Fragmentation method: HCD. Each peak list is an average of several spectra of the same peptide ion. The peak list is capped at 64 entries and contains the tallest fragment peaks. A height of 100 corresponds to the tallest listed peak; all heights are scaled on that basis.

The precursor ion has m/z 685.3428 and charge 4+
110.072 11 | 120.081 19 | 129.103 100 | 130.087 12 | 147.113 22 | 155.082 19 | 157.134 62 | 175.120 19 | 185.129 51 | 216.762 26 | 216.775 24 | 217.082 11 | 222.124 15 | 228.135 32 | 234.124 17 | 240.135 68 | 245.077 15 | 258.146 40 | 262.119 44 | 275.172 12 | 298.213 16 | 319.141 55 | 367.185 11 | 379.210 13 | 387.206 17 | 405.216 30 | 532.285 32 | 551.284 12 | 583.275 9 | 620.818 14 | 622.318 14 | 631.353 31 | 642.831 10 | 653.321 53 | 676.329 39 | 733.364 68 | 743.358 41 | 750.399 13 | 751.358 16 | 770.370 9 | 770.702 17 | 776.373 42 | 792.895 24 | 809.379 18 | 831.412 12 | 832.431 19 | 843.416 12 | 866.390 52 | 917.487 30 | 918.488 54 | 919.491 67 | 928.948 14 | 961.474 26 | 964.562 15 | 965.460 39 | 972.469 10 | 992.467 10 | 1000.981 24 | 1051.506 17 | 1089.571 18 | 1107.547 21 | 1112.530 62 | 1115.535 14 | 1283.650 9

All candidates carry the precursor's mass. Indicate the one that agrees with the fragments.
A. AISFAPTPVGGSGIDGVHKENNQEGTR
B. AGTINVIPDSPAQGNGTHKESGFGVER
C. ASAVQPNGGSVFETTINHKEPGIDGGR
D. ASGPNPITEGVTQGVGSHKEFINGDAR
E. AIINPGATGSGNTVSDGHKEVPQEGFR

Choose E, AIINPGATGSGNTVSDGHKEVPQEGFR. In terms of matched b and y ions, the counts are 3 for A, 2 for B, 2 for C, 4 for D and 19 for E.

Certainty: very strong
Ions assigned: {"Imm-H": 110.072, "Imm-F": 120.081, "a2": 157.134, "y1": 175.120, "b2": 185.129, "b3": 298.213, "y6++": 367.185, "y3": 379.210, "y6": 733.364, "y13++": 743.358, "y23+++": 776.373, "y14++": 792.895, "y7": 832.431, "y15++": 843.416, "y17++": 928.948, "y8": 961.474, "y18++": 972.469, "y19-NH3++": 992.467, "y19++": 1000.981, "y20++": 1051.506, "y9": 1089.571, "b23-NH3++": 1107.547, "y22++": 1115.535, "y11": 1283.650}